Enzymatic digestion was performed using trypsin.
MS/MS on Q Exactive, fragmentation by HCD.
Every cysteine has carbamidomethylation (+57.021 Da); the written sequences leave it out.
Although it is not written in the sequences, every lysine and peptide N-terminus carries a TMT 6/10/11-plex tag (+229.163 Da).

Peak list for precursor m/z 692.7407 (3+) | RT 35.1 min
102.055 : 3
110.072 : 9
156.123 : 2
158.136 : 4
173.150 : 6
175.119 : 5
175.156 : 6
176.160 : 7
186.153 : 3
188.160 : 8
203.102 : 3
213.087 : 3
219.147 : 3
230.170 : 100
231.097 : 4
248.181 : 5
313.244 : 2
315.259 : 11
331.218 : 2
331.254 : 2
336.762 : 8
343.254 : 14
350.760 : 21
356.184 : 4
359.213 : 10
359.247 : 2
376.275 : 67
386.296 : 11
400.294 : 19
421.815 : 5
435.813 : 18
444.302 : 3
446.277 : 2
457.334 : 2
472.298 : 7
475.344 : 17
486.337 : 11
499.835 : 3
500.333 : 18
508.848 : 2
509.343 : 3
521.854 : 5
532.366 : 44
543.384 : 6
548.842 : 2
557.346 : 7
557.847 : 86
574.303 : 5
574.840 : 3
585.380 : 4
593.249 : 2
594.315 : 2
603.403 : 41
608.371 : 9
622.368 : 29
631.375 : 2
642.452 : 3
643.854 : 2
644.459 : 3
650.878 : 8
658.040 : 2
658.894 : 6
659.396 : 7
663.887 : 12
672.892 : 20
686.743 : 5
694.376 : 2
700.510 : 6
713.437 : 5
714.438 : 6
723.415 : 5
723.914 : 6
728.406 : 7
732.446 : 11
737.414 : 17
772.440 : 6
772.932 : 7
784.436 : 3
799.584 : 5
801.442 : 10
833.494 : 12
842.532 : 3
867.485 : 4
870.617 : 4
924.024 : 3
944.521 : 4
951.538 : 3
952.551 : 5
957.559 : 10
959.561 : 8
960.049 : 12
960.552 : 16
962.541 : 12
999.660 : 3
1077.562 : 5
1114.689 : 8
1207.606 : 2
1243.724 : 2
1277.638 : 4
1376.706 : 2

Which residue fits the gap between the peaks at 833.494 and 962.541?
Here the gap is 129.047, a match for glutamate (E) with its residue mass of 129.043.

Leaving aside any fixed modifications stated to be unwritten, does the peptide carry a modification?
No, none.

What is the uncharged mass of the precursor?
Applying (m/z − 1.00728) × 3 yields 2075.200 Da.

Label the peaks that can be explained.
230.170 [tag ion]; 557.847 [b6(2+)]; 376.275 [y1]; 532.366 [y3]; 603.403 [y4]; 622.368 [b7(2+)]; 350.760 [b2(2+)]; 672.892 [b8(2+)]; 400.294 [b3(2+)]; 500.333 [b5(2+)]; 435.813 [b4(2+)]; 737.414 [b9(2+)]; 475.344 [y2]; 343.254 [b1]; 962.541 [y7]; 663.887 [b8-H2O(2+)]; 833.494 [y6]; 732.446 [y5]; 315.259 [a1]; 801.442 [b11(2+)]; 1114.689 [b6]; 772.932 [b10(2+)]; 728.406 [b9-H2O(2+)]; 700.510 [b2]; 714.438 [y5-H2O]; 1077.562 [y8]; 686.743 [p-H2O(3+)]; 799.584 [b3]; 1277.638 [y10]; 231.097 [internal ET]; 867.485 [y12(2+)]; 944.521 [y7-H2O]; 870.617 [b4]; 102.055 [imm(E)]; 213.087 [internal ET-H2O]; 999.660 [b5]; 203.102 [internal ET-CO]; 1243.724 [b7]; 457.334 [y2-H2O]; 1376.706 [y11]; 548.842 [b6-H2O(2+)]; 359.247 [y1-NH3]

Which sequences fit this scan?
IKVAEDETEAGVK (confidence 99%)

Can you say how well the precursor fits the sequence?
Theory gives m/z 692.7434; the error is then -3.8 ppm.

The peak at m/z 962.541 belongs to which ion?
It is y7 at m/z 962.541: the last 7 residues (ETEAGVK), charge 1+.

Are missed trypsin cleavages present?
Missed after K2; count 1.

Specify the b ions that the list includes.
b1, b2, b3, b4, b5, b6, b7, b8, b9, b10 and b11.